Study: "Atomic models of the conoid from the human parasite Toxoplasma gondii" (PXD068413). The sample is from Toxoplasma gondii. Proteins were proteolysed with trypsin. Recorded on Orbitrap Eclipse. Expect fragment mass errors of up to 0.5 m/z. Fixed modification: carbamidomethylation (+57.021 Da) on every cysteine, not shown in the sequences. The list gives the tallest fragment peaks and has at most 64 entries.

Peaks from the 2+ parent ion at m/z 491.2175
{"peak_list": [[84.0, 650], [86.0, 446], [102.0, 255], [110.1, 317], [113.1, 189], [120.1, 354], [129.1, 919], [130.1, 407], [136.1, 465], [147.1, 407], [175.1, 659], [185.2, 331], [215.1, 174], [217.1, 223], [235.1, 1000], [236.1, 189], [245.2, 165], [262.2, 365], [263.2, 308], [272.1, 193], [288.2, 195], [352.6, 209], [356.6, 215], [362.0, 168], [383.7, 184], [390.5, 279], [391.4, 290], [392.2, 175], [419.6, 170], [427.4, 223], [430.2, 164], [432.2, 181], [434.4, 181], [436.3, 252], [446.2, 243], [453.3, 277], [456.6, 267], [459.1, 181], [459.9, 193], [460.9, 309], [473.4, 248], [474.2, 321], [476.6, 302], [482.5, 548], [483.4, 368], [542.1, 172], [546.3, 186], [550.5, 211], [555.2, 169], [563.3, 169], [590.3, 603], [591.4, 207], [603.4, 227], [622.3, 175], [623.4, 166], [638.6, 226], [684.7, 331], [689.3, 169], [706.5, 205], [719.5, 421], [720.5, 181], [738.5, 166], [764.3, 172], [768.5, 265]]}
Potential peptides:
1. DFEAQESR [0.98]
Chemical formula: C40H60N12O17
Calculated mass: 980.4199 Da
Error: +0.5 ppm
Share of listed intensity explained: 26%
Bond coverage: 5 of 7
Taxon: Toxoplasma gondii
Residues whose order the peaks leave open: D1-F2, A4-Q5
Fragment ions: immonium F (120.1); y1 (175.1); a2 (235.1); b2-H2O or y2-NH3 (245.2); y2 (262.2); y3 (391.4); b3 (392.2); p-H2O++ (482.5); y5 (590.3); y6 (719.5); y6 13C (720.5)